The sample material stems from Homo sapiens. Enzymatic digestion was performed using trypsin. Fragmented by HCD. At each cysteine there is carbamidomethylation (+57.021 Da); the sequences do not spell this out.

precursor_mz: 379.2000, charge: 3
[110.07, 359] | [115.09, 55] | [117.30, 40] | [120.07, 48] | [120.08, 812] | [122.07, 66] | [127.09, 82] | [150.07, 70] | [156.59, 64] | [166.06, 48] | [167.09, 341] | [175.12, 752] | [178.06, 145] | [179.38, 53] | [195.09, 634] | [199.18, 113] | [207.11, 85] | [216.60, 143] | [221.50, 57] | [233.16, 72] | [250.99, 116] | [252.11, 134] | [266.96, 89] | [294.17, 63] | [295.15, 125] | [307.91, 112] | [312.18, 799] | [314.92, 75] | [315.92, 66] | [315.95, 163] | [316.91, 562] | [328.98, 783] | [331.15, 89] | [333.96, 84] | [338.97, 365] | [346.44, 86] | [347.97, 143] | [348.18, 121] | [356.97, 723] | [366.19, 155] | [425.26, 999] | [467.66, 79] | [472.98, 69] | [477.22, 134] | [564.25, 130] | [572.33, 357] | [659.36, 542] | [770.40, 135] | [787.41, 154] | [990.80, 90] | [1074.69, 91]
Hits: {"GHGPQSFIHR": 0.90}
Modified residues: none | Chemical formula: C50H74N18O13 | Bond coverage: 8 of 9 | Organism: Homo sapiens | Observed mass: 1134.578 Da | Residues whose order the peaks leave open: G1-H2
Fragment matches: 110.07 immonium H; 120.08 immonium F; 156.59 y2²⁺; 167.09 a2; 175.12 y1; 195.09 b2; 252.11 b3; 294.17 y2-H2O; 295.15 y2-NH3; 312.18 y2; 331.15 b4-H2O; 425.26 y3; 477.22 b5; 564.25 b6; 572.33 y4; 659.36 y5; 770.40 y6-NH3; 787.41 y6